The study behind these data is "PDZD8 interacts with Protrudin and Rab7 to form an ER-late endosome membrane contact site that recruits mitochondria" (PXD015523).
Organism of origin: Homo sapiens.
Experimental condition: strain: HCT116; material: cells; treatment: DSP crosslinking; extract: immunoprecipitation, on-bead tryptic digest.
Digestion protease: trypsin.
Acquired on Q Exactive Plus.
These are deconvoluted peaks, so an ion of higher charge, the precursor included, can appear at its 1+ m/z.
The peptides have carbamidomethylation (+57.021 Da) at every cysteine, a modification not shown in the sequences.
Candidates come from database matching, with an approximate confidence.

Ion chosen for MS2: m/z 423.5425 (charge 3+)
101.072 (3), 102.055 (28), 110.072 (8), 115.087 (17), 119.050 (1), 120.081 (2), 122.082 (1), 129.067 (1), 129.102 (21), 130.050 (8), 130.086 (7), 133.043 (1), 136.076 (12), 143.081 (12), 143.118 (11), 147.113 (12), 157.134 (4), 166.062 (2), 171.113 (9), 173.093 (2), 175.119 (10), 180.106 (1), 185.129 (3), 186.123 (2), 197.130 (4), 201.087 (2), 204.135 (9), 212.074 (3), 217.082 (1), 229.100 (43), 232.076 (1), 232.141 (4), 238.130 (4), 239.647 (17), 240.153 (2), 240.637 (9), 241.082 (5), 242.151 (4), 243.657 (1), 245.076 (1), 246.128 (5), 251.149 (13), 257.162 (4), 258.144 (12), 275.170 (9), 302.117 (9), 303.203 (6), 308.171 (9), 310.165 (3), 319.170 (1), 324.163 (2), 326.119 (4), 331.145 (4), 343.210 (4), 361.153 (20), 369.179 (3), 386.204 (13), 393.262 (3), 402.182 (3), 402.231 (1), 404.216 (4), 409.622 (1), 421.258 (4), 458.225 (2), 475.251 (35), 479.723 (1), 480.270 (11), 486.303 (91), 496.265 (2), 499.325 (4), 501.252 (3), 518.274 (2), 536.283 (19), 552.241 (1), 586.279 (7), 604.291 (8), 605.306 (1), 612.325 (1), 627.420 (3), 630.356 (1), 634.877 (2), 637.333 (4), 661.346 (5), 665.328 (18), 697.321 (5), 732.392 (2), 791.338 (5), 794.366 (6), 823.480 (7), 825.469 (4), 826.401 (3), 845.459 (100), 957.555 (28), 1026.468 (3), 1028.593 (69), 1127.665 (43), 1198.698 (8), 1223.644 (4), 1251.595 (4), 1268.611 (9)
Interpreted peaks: immonium Q (101.07) | immonium E (102.06) | immonium H (110.07) | y1-H2O (129.10) | y1-NH3 (130.09) | y1 (147.11) | y4(2+) (238.13) | b2 (251.15) | y2-H2O (257.16) | y2-NH3 (258.14) | y2 (275.17) | b3 (308.17) | b6-H2O(2+) (324.16) | y3-H2O (386.20) | a4 (393.26) | y3 (404.22) | b4 (421.26) | y4-NH3 (458.23) | y4 (475.25) | b5-H2O (518.27) | b5 (536.28) | y5-H2O (586.28) | y5 (604.29) | a6 (637.33) | b6 (665.33) | b7 (794.37) | p (1268.61)
Possible identities: {"LHGLDEEAEQK": 0.99}
Modifications: none; Elemental formula: C53H85N15O21; Calculated mass: 1267.6044 Da; Bonds covered: 9 of 10; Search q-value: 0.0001; Protein: DNA replication licensing factor MCM4 (MCM4, P33991); Residues: 429-439; Taxon: Homo sapiens; Precursor neutral mass: 1267.606 Da; Stretches of unproven order: L1-H2